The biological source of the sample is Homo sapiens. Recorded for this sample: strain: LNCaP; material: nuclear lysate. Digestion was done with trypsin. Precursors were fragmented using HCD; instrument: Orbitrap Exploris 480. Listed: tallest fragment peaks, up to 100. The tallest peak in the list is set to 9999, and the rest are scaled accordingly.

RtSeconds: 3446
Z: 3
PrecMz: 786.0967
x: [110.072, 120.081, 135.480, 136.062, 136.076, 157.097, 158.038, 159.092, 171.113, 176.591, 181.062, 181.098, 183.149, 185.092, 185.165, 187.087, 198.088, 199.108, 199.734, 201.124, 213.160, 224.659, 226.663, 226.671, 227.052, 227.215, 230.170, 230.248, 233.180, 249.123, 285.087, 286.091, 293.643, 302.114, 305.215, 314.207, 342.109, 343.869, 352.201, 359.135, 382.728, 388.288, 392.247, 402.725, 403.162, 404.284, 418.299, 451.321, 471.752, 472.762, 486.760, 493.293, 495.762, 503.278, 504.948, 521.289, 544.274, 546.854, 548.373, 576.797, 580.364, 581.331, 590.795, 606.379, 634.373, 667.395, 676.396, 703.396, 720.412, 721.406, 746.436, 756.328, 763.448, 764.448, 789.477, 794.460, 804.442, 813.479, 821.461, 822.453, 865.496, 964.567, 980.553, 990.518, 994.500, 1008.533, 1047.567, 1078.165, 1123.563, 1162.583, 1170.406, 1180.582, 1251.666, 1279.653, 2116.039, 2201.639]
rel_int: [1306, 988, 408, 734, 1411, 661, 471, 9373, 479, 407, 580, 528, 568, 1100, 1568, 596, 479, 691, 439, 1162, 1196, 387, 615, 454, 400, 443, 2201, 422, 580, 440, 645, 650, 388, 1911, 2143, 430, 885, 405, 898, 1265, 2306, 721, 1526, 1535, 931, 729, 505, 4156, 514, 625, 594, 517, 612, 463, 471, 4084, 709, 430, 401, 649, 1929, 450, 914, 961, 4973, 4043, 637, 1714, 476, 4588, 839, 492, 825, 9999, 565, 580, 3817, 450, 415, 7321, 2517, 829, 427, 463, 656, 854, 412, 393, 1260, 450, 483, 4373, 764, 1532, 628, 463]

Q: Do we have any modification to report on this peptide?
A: Yes, this peptide carries a TMTpro tag on the N-terminus and a TMTpro tag on K16.

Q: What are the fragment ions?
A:
int GV	157.10
imm W	159.09
int TP-CO	171.11
int TP-H2O	181.10
int PS	185.09
int VI-CO	185.17
int TP	199.11
int IS	201.12
int VI	213.16
int WD	302.11
intact tag	305.22
int IVT	314.21
int WDG	359.14
y_4 2+	382.73
b_1	392.25
int TWD	403.16
y_1	451.32
a_2	493.29
b_2-H2O	503.28
b_2	521.29
y_2	580.36
a_3	606.38
b_3	634.37
y_3	667.40
b_4-H2O	703.40
b_4	721.41
y_4-H2O	746.44
y_4	764.45
a_5	794.46
b_5-H2O	804.44
b_5	822.45
y_5	865.50
y_6	964.57
b_6-H2O	990.52
b_6	1008.53
b_7	1123.56
b_8	1180.58
b_9	1279.65

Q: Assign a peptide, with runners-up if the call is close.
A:
1) [TMTpro]-SEISTWDGVIVTPSEK[TMTpro] (99%)

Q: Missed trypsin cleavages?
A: No missed cleavages.

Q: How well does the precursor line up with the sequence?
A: By calculation the m/z is 786.1012, which means an error of -5.8 ppm.

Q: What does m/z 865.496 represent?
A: The identity of the m/z 865.496 peak is y_5: the last 5 residues (TPSEK), charge 1+.

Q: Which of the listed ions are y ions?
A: y1, y2, y3, y4, y5 and y6.